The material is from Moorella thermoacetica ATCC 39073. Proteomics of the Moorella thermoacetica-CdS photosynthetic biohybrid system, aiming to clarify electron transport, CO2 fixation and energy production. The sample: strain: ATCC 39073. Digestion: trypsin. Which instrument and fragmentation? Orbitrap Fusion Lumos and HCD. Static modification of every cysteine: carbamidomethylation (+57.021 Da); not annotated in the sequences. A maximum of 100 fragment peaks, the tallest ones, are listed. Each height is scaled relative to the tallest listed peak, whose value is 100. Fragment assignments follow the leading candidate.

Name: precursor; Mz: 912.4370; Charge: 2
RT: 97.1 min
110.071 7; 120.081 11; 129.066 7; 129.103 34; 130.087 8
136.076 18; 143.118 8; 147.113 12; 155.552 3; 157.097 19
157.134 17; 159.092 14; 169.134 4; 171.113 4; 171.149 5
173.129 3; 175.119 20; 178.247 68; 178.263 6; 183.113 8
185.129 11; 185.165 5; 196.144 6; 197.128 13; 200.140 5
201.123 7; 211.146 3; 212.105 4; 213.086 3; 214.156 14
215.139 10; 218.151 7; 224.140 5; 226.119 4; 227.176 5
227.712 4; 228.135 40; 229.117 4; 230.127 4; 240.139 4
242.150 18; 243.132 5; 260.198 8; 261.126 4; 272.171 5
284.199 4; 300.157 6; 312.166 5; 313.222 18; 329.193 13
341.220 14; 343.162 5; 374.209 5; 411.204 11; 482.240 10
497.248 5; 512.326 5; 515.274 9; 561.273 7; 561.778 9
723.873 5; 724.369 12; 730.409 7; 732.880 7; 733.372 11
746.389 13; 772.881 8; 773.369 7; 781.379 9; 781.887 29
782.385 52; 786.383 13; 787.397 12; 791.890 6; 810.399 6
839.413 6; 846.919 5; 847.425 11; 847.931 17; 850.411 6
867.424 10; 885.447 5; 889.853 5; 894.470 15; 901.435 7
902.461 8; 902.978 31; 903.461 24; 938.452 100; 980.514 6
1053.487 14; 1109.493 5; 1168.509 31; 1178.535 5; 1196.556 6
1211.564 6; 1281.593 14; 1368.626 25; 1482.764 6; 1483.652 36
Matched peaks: 175.119 [y1] | 272.171 [y2] | 329.193 [y3] | 515.274 [y4] | 938.452 [y7] | 1053.487 [y8] | 1168.509 [y9] | 1281.593 [y10] | 1368.626 [y11] | 1483.652 [y12] | 157.097 [b2] | 228.135 [b3] | 341.220 [b4] | 312.166 [y3-17] | 129.103 [a2] | 200.140 [a3] | 313.222 [a4] | 284.199 [internal VAI] | 300.157 [internal AID] | 136.076 [imm. Y] | 159.092 [imm. W]
Assignment: GVAIDSIDDPYYWGPR (confidence 0.99)
Modified residues: none | Formula: C84H118N20O26 | Mass error: +3.7 ppm | Share of listed intensity explained: 37% | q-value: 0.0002 | Observed mass: 1822.859 Da | Order not fixed by the main ion series: G1-V2, P10-Y12